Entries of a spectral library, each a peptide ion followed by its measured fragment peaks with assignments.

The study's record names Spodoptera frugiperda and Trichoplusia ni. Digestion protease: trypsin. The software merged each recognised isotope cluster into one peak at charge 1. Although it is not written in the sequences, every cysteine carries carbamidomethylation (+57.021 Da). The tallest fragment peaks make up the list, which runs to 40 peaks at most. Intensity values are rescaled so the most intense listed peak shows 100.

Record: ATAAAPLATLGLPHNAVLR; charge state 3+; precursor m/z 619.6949
145.0976 <8> (a2)
148.0609 <5>
155.0819 <9> (b2-H2O)
159.0921 <14>
169.0977 <6> (int(AP))
173.0923 <9> (b2)
183.1496 <9> (int(PL-CO))
185.1648 <6>
201.1241 <4>
211.1443 <10> (int(PL))
226.1191 <25> (b3-H2O)
244.1295 <11> (b3)
270.1449 <4>
282.1814 <12> (int(APL))
297.1557 <8> (b4-H2O)
315.1665 <16> (b4)
317.1139 <8>
334.1402 <4>
365.2188 <8>
368.1942 <7> (b5-H2O)
383.2291 <7> (int(PLAT))
491.3052 <4>
491.6324 <5>
535.3261 <4>
553.3376 <5> (int(PLATLG))
604.3450 <7>
648.4047 <4>
675.3834 <4>
687.9141 <5> (y13++)
806.4650 <100> (y7)
822.4391 <5>
875.4984 <4>
919.5508 <11> (y8)
976.5705 <58> (y9)
1089.6555 <25> (y10)
1190.7009 <32> (y11)
1261.7386 <42> (y12)
1453.8679 <8> (y14-H2O)
1471.8783 <39> (y14)
1542.9196 <9> (y15)
How sure: 99%

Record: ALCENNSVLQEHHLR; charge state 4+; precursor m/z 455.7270
120.0810 <5>
131.1182 <7>
133.0433 <11> (imm(C(cam)))
157.1339 <34> (a2)
159.1132 <6>
175.1192 <12> (y1)
185.1291 <11> (b2)
185.1649 <4>
242.1503 <7> (int(LQ))
262.0859 <7> (int(CE-CO))
281.6647 <6> (y4++)
288.2032 <12> (y2)
290.0813 <10> (int(CE))
300.6769 <4>
345.1602 <6> (b3)
399.7246 <7>
401.2104 <11> (y6-H2O++)
404.1212 <7> (int(CEN))
425.2624 <25> (y3)
536.2800 <3>
562.3221 <30> (y4)
600.3488 <15>
681.3620 <4>
682.3583 <5>
691.3637 <42> (y5)
701.3854 <5>
702.2849 <4> (b6)
796.3921 <6>
797.3946 <8>
798.4421 <7>
802.3891 <7>
802.3994 <29> (y6-NH3)
819.4222 <47> (y6)
830.3860 <4>
897.4672 <7>
932.5070 <100> (y7)
1031.5757 <20> (y8)
1100.5928 <4> (y9-H2O)
1118.6066 <11> (y9)
1329.6757 <5> (y11-NH3)
How sure: 99%

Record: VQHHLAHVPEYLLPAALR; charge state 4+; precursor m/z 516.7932
120.0804 <2>
136.0762 <4> (imm(Y))
147.4134 <6>
147.4206 <2>
159.0914 <2>
169.0965 <2> (int(PA))
175.1183 <6> (y1)
178.2110 <3>
216.0975 <3>
227.1020 <7> (int(PE))
240.1344 <2> (int(PAA))
263.1024 <1>
284.1031 <2>
359.2395 <5> (y3)
362.1741 <4>
390.1646 <12> (int(PEY))
403.1605 <5>
430.2777 <14> (y4)
484.7324 <1>
500.1793 <3>
510.2963 <2>
527.3307 <100> (y5)
542.7739 <4>
640.4144 <2> (y6)
704.4120 <2>
817.5003 <8>
823.4351 <6> (b7)
824.4261 <2>
894.4991 <2>
922.4999 <37> (b8)
1032.6086 <9>
1137.7393 <1>
1148.5990 <24> (b10)
1248.0374 <2>
1283.6627 <21> (a11)
1311.6595 <45> (b11)
1396.7532 <4> (a12)
1424.7527 <16> (b12)
1989.6060 <2>
1994.6382 <2>
How sure: 99%

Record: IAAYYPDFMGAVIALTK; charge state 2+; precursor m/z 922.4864
130.6644 <3>
136.0760 <31> (imm(Y))
136.9274 <3>
146.9707 <4>
157.1342 <4> (a2)
167.4450 <3>
178.2374 <3>
183.3318 <3>
185.1284 <33> (b2)
197.1776 <4>
207.1125 <6> (int(AY-CO))
211.1437 <4>
213.0872 <5> (int(PD))
235.1081 <4> (int(AY))
248.1607 <4> (y2)
248.2984 <4>
256.1654 <40> (b3)
270.1810 <6>
299.1405 <4>
306.1450 <26> (int(AAY))
320.5271 <4>
360.1548 <6> (int(PDF))
361.2457 <5> (y3)
374.2072 <7>
391.2375 <15>
419.2285 <6> (b4)
545.3613 <8> (y5)
588.6068 <5>
620.2507 <5>
644.4346 <5> (y6)
718.3254 <9>
772.4926 <14> (y8)
831.4138 <6>
902.4380 <7>
1050.6075 <8> (y10)
1165.6201 <6> (y11)
1262.6875 <100> (y12)
1264.6768 <14>
1426.7703 <6>
How sure: 99%